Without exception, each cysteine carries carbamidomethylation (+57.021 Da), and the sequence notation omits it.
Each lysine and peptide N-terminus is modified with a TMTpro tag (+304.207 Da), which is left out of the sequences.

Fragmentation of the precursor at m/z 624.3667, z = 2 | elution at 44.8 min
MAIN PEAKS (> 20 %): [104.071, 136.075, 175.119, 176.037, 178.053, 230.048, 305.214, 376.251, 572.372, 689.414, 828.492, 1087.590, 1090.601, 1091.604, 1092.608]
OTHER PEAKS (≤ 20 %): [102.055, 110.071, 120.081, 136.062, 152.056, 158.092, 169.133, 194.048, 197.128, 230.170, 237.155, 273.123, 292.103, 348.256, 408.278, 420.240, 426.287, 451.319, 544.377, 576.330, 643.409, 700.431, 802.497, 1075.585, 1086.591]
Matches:
1. DGVLLAAER, very strong
Formula: C48[13C]7H95N13[15N]2O17; Precursor error: -1.4 ppm; Bonds covered: 5 of 8; Source protein: Proteasome subunit alpha type-4 (PSMA4, P25789); Observed mass: 1246.719 Da; Specificity: one end was not made by the enzyme; Order not fixed by the main ion series: G2-V3, A6-E8
Assignments:
* 102.055 = imm. E
* 158.092 = y1-17
* 175.119 = y1
* 305.214 = cleaved tag
* 420.240 = b1
* 576.330 = b3
* 689.414 = b4
* 802.497 = b5
* 828.492 = y8

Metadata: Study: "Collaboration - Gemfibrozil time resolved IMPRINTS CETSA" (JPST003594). The material is from Homo sapiens. Sample conditions: strain: PC3; fraction: 5. The protease used was trypsin. For these measurements the instrument was Q Exactive and fragmentation was done by HCD.